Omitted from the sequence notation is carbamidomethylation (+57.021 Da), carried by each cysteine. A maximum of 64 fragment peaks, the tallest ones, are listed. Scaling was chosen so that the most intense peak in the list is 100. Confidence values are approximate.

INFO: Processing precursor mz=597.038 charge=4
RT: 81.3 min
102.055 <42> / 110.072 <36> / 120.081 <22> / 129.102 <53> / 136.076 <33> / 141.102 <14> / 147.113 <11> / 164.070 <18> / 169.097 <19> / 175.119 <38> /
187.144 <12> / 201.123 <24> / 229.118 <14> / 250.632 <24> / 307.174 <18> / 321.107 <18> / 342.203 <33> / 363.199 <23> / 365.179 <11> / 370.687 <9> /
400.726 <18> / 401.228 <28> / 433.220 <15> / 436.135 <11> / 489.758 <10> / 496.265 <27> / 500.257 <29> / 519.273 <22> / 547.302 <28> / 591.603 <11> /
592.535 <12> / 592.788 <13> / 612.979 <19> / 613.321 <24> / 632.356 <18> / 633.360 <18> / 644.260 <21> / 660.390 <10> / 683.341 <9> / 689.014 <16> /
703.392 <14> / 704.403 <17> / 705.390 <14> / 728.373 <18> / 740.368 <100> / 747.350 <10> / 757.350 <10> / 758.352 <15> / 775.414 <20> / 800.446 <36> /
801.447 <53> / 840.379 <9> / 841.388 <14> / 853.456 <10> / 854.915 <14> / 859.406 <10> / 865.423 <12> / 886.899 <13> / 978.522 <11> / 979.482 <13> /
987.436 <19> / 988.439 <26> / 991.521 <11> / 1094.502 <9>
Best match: [Formyl]-YEDIKSKEEQELHDIHSTR (prob. 0.80)
What each peak is:
* 102.055 = imm. E
* 110.072 = imm. H
* 136.076 = imm. Y
* 164.070 = a1
* 175.119 = y1
* 250.632 = y4^2
* 307.174 = y5^2
* 321.107 = b2
* 363.199 = y3
* 433.220 = y7^2
* 436.135 = b3
* 489.758 = y8^2
* 500.257 = y4
* 591.603 = b14^3
* 592.535 = prec-18^4
* 592.788 = prec-17^4
* 612.979 = y15^3
* 689.014 = y17^3
* 728.373 = y6
* 747.350 = y12^2
* 854.915 = y14^2
* 865.423 = y7
* 886.899 = b14^2
* 978.522 = y8

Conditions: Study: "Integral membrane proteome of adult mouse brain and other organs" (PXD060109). Material from Mus musculus was analysed. Recorded for this sample: genotype: wild type; material: forebrain; extract: integral membrane fraction (carbonate-extracted); time: adult. Cleavage enzyme: trypsin.